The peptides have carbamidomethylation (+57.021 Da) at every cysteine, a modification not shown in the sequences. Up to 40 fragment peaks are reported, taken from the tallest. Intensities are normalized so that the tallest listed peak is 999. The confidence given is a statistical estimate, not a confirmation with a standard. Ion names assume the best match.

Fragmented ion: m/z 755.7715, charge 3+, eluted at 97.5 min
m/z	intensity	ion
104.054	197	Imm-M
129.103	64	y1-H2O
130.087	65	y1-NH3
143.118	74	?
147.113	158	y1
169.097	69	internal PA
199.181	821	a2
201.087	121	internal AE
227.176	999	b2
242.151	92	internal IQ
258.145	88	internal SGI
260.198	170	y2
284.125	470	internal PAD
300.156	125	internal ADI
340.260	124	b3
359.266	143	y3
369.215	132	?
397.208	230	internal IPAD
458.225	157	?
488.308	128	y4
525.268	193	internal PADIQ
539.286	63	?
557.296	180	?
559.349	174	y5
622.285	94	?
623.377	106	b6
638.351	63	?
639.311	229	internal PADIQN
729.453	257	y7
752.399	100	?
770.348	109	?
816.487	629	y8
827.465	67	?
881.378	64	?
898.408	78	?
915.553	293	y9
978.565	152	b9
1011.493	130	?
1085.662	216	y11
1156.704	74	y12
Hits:
1. IIIPADIQNMAGLVSGIAEVLK | very high
Formula: C102H177N25O30S
Explained intensity: 83%
Bonds covered: 14 of 21
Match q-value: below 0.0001
From protein: Protein QmcA (HMPREF9195_01783, A0AA87TEC0)
Position in protein: 271-292
Order not fixed by the main ion series: P4-D6, I7-N9, G12-L13, G16-I17

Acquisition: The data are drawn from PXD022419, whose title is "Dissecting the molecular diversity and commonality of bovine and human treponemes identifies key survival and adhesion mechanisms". Proteins were cut into peptides with trypsin. Spectra were acquired on Q Exactive.